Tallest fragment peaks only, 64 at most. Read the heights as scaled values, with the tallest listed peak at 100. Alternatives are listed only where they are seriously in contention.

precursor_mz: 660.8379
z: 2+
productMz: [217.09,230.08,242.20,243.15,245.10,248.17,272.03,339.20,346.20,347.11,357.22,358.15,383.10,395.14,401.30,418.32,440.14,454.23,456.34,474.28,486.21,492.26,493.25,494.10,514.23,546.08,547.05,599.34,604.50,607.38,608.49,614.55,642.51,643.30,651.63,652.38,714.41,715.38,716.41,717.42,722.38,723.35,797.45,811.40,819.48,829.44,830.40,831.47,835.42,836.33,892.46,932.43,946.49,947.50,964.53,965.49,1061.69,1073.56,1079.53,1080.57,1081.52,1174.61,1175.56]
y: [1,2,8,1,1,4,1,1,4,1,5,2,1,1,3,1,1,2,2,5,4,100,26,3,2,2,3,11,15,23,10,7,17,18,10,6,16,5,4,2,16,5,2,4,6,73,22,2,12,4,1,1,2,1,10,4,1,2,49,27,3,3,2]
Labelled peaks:
y2	248.17
y4	492.26
y5	607.38
y6	722.38
y7	835.42
y8	964.53
y9	1079.53
y10(2+)	604.50
b2	242.20
b3	357.22
b4	486.21
b5	599.34
b6	714.41
b7	829.44
b9	1073.56
b10	1174.61
y4-H2O	474.28
y8-H2O	946.49
b3-H2O	339.20
b7-H2O	811.40
precursor-H2O(2+)	651.63
y4 M+1	493.25
y5 M+1	608.49
b6 M+1	715.38
y6 M+1	723.35
b7 M+1	830.40
y7 M+1	836.33
y8 M+1	965.49
y9 M+1	1080.57
b10 M+1	1175.56
Peptide: IKDEIDDPFTK 99%
Modified residues: none
Error: +0.3 ppm
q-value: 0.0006
Protein's organism: Saccharomyces cerevisiae
Order not fixed by the main ion series: P8-F9

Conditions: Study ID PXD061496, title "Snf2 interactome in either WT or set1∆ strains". The sample originates from Saccharomyces cerevisiae. Recorded for this sample: material: Snf2-GFP affinity purification; extract: GFP nanobody pull-down, in-gel trypsin digest. The protease used was trypsin. The instrument was Orbitrap Fusion. Fragment masses are of low resolution, good to about 0.5 m/z.